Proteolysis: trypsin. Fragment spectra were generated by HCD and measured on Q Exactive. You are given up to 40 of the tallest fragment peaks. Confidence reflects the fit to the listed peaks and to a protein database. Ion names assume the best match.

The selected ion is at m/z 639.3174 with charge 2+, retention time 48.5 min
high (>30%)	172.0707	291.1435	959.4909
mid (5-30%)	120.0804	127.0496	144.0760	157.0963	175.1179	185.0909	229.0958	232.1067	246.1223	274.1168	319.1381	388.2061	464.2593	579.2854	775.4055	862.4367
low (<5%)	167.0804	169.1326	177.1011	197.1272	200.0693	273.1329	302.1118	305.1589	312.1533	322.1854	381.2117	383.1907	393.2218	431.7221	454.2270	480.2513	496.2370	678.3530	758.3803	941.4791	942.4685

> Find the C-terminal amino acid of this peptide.
R, arginine.

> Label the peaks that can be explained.
F immonium at 120.0804 | a1+ at 144.0760 | int(PS-CO) at 157.0963 | int(PS-H2O) at 167.0804 | int(PV-CO) at 169.1326 | b1+ at 172.0707 | y1+ at 175.1179 | int(PS) at 185.0909 | int(PV) at 197.1272 | a2+ at 291.1435 | b2-NH3+ at 302.1118 | y2-NH3+ at 305.1589 | int(PVD) at 312.1533 | b2+ at 319.1381 | y2+ at 322.1854 | int(PSPV) at 381.2117 | int(PVDA) at 383.1907 | y7++ at 388.2061 | y3+ at 393.2218 | y8++ at 431.7221 | int(PVDAA) at 454.2270 | y4+ at 464.2593 | y9++ at 480.2513 | int(PSPVD) at 496.2370 | y5+ at 579.2854 | y6+ at 678.3530 | y7-NH3+ at 758.3803 | y7+ at 775.4055 | y8+ at 862.4367 | y9-H2O+ at 941.4791 | y9-NH3+ at 942.4685 | y9+ at 959.4909

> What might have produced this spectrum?
* (cam)-NFPSPVDAAFR: 85%

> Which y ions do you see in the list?
y1, y2, y3, y4, y5, y6, y7, y8 and y9.